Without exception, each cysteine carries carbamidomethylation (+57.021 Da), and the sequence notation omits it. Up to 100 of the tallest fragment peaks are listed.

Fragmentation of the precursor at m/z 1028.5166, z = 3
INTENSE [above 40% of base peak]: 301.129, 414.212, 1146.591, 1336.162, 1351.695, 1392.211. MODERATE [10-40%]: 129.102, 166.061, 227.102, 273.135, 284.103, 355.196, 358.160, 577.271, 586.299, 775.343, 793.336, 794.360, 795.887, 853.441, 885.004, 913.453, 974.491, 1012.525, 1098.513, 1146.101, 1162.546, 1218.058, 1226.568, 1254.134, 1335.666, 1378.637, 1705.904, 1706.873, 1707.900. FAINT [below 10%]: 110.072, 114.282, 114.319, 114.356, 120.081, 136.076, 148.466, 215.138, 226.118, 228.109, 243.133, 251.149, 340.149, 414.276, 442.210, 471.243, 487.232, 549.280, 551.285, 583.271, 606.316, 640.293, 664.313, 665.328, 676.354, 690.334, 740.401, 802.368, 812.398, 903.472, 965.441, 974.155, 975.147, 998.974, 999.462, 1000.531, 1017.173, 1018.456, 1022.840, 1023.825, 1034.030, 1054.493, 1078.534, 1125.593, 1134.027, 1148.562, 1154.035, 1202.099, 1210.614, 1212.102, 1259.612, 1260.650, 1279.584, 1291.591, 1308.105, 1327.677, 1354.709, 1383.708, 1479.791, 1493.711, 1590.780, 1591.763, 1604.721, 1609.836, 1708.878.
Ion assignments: 110.072 is H immonium | 120.081 is F immonium | 136.076 is Y immonium | 215.138 is int EL-CO | 226.118 is int PQ | 227.102 is int EP | 243.133 is int EL | 251.149 is int HL | 273.135 is a2 | 301.129 is b2 | 355.196 is int PEK | 414.212 is b3 | 487.232 is int PQFN | 549.280 is a4 | 551.285 is y5 | 577.271 is b4 | 583.271 is b9^2 | 586.299 is int PQFNV | 640.293 is b10^2 | 664.313 is b5 | 665.328 is y6 | 676.354 is y12^2 | 740.401 is y13^2 | 775.343 is b6-H2O | 793.336 is b6 | 794.360 is b13-NH3^2 | 812.398 is y7 | 853.441 is y15^2 | 913.453 is y8 | 974.155 is y25^3 | 1012.525 is y9 | 1018.456 is b8 | 1022.840 is precursor-NH3^3 | 1125.593 is y10 | 1146.101 is y20^2 | 1202.099 is y21-NH3^2 | 1210.614 is y21^2 | 1254.134 is y22^2 | 1279.584 is b10 | 1335.666 is y23^2 | 1336.162 is y23^2 isotope | 1351.695 is y12 | 1378.637 is b11 | 1383.708 is y24-NH3^2 | 1392.211 is y24^2 | 1479.791 is y13 | 1604.721 is b13 | 1705.904 is y15
Proposed peptide: YHLYSEPQFNVPEKPELVTFNTAFGR
Match probability: 0.99
Modifications: none; Cleavages seen: 18 of 25; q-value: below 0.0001; Protein: Pantetheine hydrolase VNN2 (VNN2, O95498); Observed mass: 3082.528 Da; Stretches of unproven order: P7-Q8, P12-E13, P15-E16, T22-R26

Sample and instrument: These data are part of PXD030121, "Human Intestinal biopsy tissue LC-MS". Species of origin: Homo sapiens. Proteins were proteolysed with trypsin. Which instrument and fragmentation? Orbitrap Exploris 480 and HCD.